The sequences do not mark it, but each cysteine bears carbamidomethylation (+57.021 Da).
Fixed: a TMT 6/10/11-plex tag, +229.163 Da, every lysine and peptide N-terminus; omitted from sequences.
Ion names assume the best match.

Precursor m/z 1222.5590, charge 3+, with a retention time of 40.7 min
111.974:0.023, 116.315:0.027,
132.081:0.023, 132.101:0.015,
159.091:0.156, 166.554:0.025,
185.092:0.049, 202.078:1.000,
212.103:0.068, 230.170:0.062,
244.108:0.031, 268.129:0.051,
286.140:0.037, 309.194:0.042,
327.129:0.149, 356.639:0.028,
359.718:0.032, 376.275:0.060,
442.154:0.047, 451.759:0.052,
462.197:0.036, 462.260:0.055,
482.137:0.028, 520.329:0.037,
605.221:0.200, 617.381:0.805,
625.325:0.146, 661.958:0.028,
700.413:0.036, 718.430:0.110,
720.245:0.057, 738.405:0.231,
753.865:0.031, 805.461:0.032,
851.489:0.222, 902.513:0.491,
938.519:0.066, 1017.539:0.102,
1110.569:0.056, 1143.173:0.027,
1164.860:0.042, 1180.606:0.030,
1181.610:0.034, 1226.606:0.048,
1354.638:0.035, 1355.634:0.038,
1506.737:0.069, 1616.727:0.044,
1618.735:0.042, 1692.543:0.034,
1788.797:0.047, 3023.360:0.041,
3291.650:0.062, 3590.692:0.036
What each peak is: W immonium (159.091) | internal PS (185.092) | internal PN (212.103) | whole tag (230.170) | internal GW (244.108) | internal PST-H2O (268.129) | internal PST (286.140) | y4^2+ (309.194) | internal DPN (327.129) | y5^2+ (359.718) | y1 (376.275) | internal DPND (442.154) | y7^2+ (451.759) | b2 (462.260) | y3 (520.329) | internal PNDYD (605.221) | y4 (617.381) | b3 (625.325) | y5-H2O (700.413) | y5 (718.430) | b4 (738.405) | y12^2+ (753.865) | y6 (805.461) | b5 (851.489) | y7 (902.513) | b6 (938.519) | y8 (1017.539) | b8 (1110.569) | y9 (1180.606) | y9 13C (1181.610) | b10 (1354.638) | b10 13C (1355.634) | y12 (1506.737) | b12 (1616.727) | y27-H2O (3023.360)
Match: TMYIISGDDEFDGGGWADPNDYDPSTPGSK, 99%
Precursor error: -0.2 ppm
Share of listed intensity explained: 70%
Cleavages seen: 17 of 29
From protein: OmpA family protein (EU348_05915, A0A411DK75)
Location: 224-253
Neutral mass: 3664.655 Da

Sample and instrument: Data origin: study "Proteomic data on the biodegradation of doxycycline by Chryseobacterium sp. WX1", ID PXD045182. Organism: Chryseobacterium sp. P567. The sample: strain: WX1; material: cells; time: 24 h; medium: doxycycline degradation medium. Proteins were cut into peptides with trypsin. Acquisition details: instrument Orbitrap Exploris 480, fragmentation HCD.